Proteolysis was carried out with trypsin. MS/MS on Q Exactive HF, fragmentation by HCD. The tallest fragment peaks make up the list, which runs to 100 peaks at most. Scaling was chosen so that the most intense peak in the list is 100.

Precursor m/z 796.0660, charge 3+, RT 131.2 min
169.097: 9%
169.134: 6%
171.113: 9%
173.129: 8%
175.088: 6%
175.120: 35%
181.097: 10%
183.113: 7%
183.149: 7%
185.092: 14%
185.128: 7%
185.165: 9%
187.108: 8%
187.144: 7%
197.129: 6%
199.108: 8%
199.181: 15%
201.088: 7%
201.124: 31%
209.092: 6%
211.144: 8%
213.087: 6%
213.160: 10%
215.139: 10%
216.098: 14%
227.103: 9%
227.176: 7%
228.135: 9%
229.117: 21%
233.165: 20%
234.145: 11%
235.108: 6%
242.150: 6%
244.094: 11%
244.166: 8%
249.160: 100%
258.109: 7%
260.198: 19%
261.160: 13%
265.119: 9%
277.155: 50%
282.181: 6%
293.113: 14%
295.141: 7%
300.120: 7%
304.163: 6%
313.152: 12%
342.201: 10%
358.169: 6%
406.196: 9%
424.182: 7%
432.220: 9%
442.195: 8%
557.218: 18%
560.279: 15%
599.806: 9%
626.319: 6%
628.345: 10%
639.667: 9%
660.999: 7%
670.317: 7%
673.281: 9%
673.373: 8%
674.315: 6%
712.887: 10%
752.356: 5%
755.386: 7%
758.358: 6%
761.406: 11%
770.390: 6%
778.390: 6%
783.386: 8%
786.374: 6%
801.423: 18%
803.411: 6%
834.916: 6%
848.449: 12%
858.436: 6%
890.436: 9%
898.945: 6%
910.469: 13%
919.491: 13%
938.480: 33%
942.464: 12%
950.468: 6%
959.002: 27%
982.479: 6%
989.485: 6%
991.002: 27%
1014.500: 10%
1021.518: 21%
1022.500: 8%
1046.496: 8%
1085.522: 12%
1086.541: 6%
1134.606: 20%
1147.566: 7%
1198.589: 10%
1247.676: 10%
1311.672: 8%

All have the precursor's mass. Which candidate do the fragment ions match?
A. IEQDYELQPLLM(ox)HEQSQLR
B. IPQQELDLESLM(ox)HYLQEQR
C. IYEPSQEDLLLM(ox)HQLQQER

Best fit: C
Count the b and y ions that match: 2 for A, 5 for B and 19 for C.

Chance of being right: 0.99
Peak assignments: 175.120 (y(1)), 249.160 (a(2)), 277.155 (b(2)), 295.141 (PSQ-H2O internal), 304.163 (y(2)), 313.152 (PSQ internal), 342.201 (DLL internal), 406.196 (b(3)), 432.220 (y(3)), 442.195 (EPSQ internal), 557.218 (PSQED internal), 560.279 (y(4)), 599.806 (y(9)++), 660.999 (y(16)+++), 673.373 (y(5)), 712.887 (y(11)++), 761.406 (y(12)-H2O++), 770.390 (y(12)++), 801.423 (y(6)), 834.916 (y(13)++), 890.436 (y(14)-NH3++), 898.945 (y(14)++), 910.469 (y(15)-CH4SO++), 938.480 (y(7)), 942.464 (y(15)++), 982.479 (y(16)-NH3++), 991.002 (y(16)++), 1021.518 (y(8)-CH4SO), 1046.496 (y(17)-H2O++), 1085.522 (y(8)), 1134.606 (y(9)-CH4SO), 1198.589 (y(9)), 1311.672 (y(10))